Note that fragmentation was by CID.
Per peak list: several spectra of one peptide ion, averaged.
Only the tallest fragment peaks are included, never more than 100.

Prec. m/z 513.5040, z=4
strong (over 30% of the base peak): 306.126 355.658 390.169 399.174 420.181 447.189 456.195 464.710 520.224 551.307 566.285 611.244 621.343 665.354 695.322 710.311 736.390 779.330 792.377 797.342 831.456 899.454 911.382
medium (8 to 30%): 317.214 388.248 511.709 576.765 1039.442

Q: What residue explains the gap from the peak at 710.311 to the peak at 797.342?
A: Gap: 87.031 | Match: serine (S) | Residue mass: 87.032

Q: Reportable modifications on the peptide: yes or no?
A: None.

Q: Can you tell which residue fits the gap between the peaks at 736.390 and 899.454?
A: The residue matching the gap of 163.064 is tyrosine (Y), residue mass 163.063.

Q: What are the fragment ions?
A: 611.244 -> b5, 736.390 -> y7, 899.454 -> y8, 911.382 -> b8, 456.195 -> b8²⁺, 520.224 -> b9²⁺, 710.311 -> b6, 797.342 -> b7, 551.307 -> y5, 665.354 -> y6, 390.169 -> b7-H2O²⁺, 306.126 -> b5²⁺, 399.174 -> b7²⁺, 420.181 -> ANYA internal, 447.189 -> b8-H2O²⁺, 779.330 -> b7-H2O, 355.658 -> b6²⁺, 388.248 -> y4, 1039.442 -> b9, 511.709 -> b9-NH3²⁺, 317.214 -> y3, 576.765 -> b10²⁺

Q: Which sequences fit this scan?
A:
#1 RDHSDVSNQLYANYAIGK 99%

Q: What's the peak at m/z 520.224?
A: Peak at m/z 520.224, assigned b9²⁺: the first 9 residues (RDHSDVSNQ), charge 2+.

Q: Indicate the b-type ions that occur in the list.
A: b5, b6, b7, b8, b9 and b10.

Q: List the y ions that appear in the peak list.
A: y3, y4, y5, y6, y7 and y8.